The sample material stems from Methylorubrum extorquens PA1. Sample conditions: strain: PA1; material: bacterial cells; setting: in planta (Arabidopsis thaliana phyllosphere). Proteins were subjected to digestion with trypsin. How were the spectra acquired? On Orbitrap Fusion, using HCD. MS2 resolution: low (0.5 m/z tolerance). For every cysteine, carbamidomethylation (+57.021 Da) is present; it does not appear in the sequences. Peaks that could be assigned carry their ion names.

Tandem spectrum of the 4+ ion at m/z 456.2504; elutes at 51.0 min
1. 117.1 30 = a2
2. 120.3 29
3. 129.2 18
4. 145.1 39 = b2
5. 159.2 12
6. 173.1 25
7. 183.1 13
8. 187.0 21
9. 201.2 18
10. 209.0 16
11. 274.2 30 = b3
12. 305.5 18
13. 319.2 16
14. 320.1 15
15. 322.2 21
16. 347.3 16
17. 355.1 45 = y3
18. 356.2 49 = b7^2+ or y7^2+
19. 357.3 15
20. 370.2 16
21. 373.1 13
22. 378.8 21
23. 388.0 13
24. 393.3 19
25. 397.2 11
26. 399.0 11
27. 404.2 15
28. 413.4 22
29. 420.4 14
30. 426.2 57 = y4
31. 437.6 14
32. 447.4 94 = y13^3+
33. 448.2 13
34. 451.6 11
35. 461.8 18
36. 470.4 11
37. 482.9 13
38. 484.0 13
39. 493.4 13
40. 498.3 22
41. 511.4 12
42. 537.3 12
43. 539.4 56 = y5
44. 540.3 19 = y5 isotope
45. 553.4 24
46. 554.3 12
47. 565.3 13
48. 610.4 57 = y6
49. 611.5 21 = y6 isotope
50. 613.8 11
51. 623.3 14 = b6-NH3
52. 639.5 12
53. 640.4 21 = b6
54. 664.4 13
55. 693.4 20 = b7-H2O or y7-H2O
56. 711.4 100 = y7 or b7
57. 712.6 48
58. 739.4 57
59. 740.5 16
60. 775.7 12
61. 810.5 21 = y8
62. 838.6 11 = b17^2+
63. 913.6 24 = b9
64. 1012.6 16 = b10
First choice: SGEPLRADSVVTAIAHAK, probability 0.99
PTMs: none
Chemical formula: C78H132N24O26
Calculated mass: 1820.9745 Da
Precursor error: -1.1 ppm
Intensity explained: 48%
Backbone bonds with an ion: 11 of 17
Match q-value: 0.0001
Taxon: Methylorubrum extorquens
Observed mass: 1820.972 Da